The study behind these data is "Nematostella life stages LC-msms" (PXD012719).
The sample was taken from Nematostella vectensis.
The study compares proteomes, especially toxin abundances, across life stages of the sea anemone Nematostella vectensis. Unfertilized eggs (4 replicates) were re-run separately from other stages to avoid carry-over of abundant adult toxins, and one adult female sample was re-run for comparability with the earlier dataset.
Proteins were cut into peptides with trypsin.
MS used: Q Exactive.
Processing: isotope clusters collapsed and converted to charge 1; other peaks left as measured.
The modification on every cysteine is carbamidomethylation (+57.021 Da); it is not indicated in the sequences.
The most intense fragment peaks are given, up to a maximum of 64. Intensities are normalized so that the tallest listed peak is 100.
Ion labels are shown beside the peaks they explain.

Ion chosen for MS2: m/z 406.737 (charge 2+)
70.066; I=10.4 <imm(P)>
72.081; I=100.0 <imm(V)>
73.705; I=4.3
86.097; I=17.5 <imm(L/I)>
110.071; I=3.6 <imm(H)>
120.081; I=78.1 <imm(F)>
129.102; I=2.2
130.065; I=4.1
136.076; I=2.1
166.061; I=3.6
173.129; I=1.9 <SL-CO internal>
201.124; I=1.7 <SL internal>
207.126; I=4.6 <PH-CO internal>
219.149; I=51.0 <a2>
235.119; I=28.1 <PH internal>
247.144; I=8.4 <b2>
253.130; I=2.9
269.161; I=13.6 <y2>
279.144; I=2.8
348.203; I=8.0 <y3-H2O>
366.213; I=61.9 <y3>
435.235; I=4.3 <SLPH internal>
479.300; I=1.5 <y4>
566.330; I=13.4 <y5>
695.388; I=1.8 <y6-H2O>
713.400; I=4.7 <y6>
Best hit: VFSLPHL (prob. 0.99)
Mods: none; Formula: C40H61N9O9; Share of listed intensity explained: 95%; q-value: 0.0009; Protein: Lethal giant larvae homologue 2 domain-containing protein (NEMVEDRAFT_v1g85009, A7RKR7); Protein's organism: Nematostella vectensis; Precursor neutral mass: 811.459 Da; Cleavage: one end was not made by the enzyme; Order not shown by the fragments: H6-L7